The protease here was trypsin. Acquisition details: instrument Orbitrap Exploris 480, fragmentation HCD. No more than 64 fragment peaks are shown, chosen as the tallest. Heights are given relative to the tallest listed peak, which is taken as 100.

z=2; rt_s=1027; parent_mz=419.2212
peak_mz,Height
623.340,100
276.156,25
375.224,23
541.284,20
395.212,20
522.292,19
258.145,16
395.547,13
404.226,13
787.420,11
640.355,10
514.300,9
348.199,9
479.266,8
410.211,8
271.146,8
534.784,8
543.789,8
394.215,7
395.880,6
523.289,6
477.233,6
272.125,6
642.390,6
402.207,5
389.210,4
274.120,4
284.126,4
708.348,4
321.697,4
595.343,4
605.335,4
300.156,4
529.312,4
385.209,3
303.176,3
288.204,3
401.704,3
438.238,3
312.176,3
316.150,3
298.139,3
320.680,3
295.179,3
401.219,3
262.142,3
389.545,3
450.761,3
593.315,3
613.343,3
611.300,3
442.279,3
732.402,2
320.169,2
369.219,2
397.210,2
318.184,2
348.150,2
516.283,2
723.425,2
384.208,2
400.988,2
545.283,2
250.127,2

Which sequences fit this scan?
DVTFVEK (confidence 95%)

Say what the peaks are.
{"y2 +EK": 276.156, "y3 +V": 375.224, "y4 +F": 522.292, "y5 +T": 623.340, "y5(2+)": 312.176, "b3 +DVT": 316.150, "y2-H2O": 258.145, "y5-H2O": 605.335, "b3-H2O": 298.139, "internal TFVE": 477.233}

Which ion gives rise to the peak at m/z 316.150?
The ion b3 accounts for m/z 316.150: the first 3 residues (DVT), charge 1+.

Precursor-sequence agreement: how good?
theoretical_mz=419.2213; error=-0.2 ppm.

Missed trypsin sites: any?
It has none.